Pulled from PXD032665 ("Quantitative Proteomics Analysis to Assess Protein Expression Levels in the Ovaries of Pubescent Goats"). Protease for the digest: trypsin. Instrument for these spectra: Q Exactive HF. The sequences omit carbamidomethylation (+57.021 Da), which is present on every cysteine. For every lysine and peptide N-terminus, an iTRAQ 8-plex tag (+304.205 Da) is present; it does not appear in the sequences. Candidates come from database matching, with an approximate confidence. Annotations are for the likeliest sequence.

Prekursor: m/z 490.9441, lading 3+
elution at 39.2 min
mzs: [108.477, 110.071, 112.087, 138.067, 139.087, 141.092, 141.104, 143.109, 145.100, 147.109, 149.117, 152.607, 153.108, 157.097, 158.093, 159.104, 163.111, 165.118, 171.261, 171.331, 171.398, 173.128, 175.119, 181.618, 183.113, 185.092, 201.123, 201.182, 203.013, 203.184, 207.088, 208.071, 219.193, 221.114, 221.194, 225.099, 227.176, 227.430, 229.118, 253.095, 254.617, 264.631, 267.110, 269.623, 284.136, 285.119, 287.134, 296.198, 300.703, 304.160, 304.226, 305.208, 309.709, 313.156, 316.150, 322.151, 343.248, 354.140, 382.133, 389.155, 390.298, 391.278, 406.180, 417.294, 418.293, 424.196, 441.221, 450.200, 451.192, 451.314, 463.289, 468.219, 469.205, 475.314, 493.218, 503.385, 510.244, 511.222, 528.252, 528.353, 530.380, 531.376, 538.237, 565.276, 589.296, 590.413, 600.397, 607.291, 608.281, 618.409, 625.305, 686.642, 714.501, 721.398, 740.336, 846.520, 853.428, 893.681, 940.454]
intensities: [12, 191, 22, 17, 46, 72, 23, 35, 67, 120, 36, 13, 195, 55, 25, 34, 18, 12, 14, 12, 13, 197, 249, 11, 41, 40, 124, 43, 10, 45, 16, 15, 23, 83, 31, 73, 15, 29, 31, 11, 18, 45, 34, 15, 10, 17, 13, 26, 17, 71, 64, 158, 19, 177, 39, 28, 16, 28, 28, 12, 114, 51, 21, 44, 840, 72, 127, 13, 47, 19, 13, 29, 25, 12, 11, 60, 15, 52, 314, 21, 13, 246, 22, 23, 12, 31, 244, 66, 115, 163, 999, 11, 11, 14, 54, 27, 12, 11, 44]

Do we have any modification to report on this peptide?
No modification to report.

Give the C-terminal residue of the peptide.
R, that is, arginine.

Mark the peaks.
175.119 y1
304.160 y2
441.221 y3
221.114 y3++
528.252 y4
264.631 y4++
625.305 y5
313.156 y5++
740.336 y6
853.428 y7
940.454 y8
418.293 b1
531.376 b2
618.409 b3
846.520 b5
158.093 y1-NH3
287.134 y2-NH3
424.196 y3-NH3
510.244 y4-H2O
511.222 y4-NH3
607.291 y5-H2O
608.281 y5-NH3
600.397 b3-H2O
390.298 a1
503.385 a2
590.413 a3
157.097 internal PS-CO
173.128 internal LS-CO
183.113 internal LS-H2O
185.092 internal PS
201.123 internal LS
207.088 internal SH-H2O
225.099 internal SH
229.118 internal LD
267.110 internal HE
316.150 internal SLD
322.151 internal PSH
354.140 internal SHE
451.192 internal PSHE
110.071 imm(H)
112.087 imm(R-NH3)

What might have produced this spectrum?
LLSLDPSHER [99%]

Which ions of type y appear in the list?
y1, y2, y3, y4, y5, y6, y7 and y8.